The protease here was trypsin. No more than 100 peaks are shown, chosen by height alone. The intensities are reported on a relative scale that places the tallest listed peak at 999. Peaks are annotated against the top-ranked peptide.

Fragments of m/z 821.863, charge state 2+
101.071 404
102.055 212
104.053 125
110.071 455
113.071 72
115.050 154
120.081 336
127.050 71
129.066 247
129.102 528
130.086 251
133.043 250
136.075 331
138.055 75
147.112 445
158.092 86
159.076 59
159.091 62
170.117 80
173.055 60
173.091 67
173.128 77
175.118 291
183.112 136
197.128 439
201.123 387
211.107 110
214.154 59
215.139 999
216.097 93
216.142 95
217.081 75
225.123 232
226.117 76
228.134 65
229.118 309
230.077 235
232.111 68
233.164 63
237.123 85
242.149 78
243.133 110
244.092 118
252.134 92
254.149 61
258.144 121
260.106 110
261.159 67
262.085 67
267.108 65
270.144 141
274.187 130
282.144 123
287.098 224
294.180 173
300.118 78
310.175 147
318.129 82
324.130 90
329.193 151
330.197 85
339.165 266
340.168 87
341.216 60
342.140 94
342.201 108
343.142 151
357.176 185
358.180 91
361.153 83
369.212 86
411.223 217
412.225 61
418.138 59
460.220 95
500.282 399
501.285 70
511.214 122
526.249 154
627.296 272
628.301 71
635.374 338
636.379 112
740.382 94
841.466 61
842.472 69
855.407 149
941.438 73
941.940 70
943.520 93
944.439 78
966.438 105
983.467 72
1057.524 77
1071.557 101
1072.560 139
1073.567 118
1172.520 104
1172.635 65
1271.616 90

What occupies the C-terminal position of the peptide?
Lysine, K.

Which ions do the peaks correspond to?
y1 (147.112), y2 (310.175), y3 (411.223), y4 (526.249), y5 (627.296), y6 (740.382), y7 (855.407), y8 (983.467), b2 (243.133), b4 (357.176), y1-H2O (129.102), y1-NH3 (130.086), y8-NH3 (966.438), b2-H2O (225.123), b3-H2O (282.144), b4-H2O (339.165), b6-H2O (511.214), a1 (102.055), a2 (215.139), internal-IGG (228.134), internal-GGD (230.077), internal-GGDG (287.098), internal-TDT-H2O (300.118), internal-TDT (318.129), imm(Q) (101.071), imm(M) (104.053), imm(Y) (136.075), a2 M+1 (216.142), b4-H2O M+1 (340.168), b4 M+1 (358.180), y3 M+1 (412.225), y5 M+1 (628.301)

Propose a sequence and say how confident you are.
EIGGDGMQDITDTYK
Chance of being right: 0.99
Also possible: none found